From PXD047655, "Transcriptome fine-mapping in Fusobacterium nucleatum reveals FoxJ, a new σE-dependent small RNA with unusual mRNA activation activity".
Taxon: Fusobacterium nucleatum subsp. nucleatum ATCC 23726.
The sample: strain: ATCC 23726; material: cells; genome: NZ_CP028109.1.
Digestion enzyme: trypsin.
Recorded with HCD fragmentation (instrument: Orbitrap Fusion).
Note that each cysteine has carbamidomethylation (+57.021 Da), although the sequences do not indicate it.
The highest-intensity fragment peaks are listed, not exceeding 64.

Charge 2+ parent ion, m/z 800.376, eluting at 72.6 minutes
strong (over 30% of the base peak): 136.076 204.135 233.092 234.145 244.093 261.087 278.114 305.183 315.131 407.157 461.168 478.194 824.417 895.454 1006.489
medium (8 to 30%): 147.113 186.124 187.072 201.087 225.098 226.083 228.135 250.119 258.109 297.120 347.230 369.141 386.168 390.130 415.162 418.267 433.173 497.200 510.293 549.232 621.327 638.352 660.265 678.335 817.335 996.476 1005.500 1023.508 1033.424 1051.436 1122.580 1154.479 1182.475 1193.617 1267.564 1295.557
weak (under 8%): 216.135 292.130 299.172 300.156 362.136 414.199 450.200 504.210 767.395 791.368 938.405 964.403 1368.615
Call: EDGRTEEFSMLTGK
Est. probability: 90%
Modified residues: none
Chemical formula: C66H106N18O26S
Calculated monoisotopic mass: 1598.7246 Da
Intensity explained: 21%
Cleavages seen: 8 of 13
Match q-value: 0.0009
Protein: ATPase AAA-type core domain-containing protein (HMPREF0397_1667, D5REN2)
Protein positions: 17-30
Protein's organism: Fusobacterium nucleatum
Residues whose order the peaks leave open: E1-D2, G3-E7
Identified fragments: 305.183 = y3, 204.135 = y2, 1182.475 = b10, 147.113 = y1, 1051.436 = b9, 1267.564 = a11, 1154.479 = a10, 1033.424 = b9-H2O, 817.335 = b7, 678.335 = y12 2+, 186.124 = y2-H2O, 418.267 = y4, 1295.557 = b11, 964.403 = b8, 791.368 = prec-H2O 2+
Likely interfering peptide: YNEAVQAGEQYLSK, 2+, precursor 800.39. Ions: 234.145 = y2, 278.114 = b2, 347.230 = y3, 407.157 = b3, 478.194 = b4, 510.293 = y4, 638.352 = y5, 767.395 = y6, 824.417 = y7, 895.454 = y8, 1023.508 = y9, 1122.580 = y10, 1193.617 = y11